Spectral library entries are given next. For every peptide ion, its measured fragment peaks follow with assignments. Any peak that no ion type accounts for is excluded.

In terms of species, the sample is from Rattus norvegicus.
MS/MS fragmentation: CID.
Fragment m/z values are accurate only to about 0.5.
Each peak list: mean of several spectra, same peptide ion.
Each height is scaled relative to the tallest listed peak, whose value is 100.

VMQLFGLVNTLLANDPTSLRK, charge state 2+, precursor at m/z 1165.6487
701.5 (100%) = y6
1001.5 (36%) = y9
1114.6 (30%) = y10
1442.6 (30%) = y13
702.6 (27%) = y6 13C
1541.8 (18%) = y14
1443.7 (16%) = y13 13C
930.3 (15%) = y8 or y17++
1329.7 (14%) = b12
1115.7 (13%) = y10 13C
1542.7 (13%) = y14 13C
1328.5 (12%) = y12
1711.7 (11%) = y16
816.4 (11%) = y7
Confidence: 0.99

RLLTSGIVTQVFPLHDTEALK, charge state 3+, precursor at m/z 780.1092
1023.5 (100%) = y9
1170.7 (47%) = y10
1024.6 (47%) = y9 13C
1097.0 (41%) = b20++
840.4 (38%) = b8
586.1 (36%) = y10++
741.4 (32%) = b7
512.5 (31%) = y9++
1168.8 (31%) = b11
1171.5 (28%) = y10 13C
1040.3 (28%) = b19++
1069.4 (25%) = b10
1315.8 (23%) = b12
585.1 (23%) = b11++
889.8 (20%) = b16++
841.6 (18%) = b8 13C
813.2 (15%) = y7
1169.8 (15%) = b11 13C
1004.6 (14%) = b18++
1316.8 (14%) = b12 13C
Confidence: 0.99

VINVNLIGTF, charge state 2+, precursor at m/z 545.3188
766.3 (100%) = b7
536.3 (89%) = precursor-H2O++
653.3 (70%) = b6
437.2 (49%) = y4
924.4 (40%) = b9
664.3 (36%) = y6
324.1 (35%) = y3
426.2 (30%) = b4
749.4 (17%) = b7-NH3
523.3 (12%) = b5-NH3
419.3 (12%) = y4-H2O
166.1 (11%) = y1
306.2 (10%) = y3-H2O
636.3 (8%) = b6-NH3
907.4 (8%) = b9-NH3
327.2 (5%) = b3
532.3 (5%) = y5-H2O
398.2 (5%) = a4
906.4 (4%) = b9-H2O
823.4 (4%) = b8
213.1 (3%) = b2
646.4 (3%) = y6-H2O
763.3 (3%) = y7
767.4 (3%) = b7 13C
Confidence: 0.99

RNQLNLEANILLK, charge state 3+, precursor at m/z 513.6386
671.4 (100%) = y6
640.5 (93%) = b11++
697.0 (74%) = b12++
434.8 (66%) = b7++
370.3 (57%) = b6++
800.4 (57%) = y7
626.3 (56%) = b5
457.3 (33%) = y8++
399.2 (28%) = b3
583.9 (26%) = b10++
470.3 (25%) = b8++
260.2 (21%) = y2
600.4 (20%) = y5
672.5 (19%) = y6 13C
313.9 (18%) = b5++
913.5 (17%) = y8
739.5 (17%) = b6
801.5 (13%) = y7 13C
Confidence: 0.99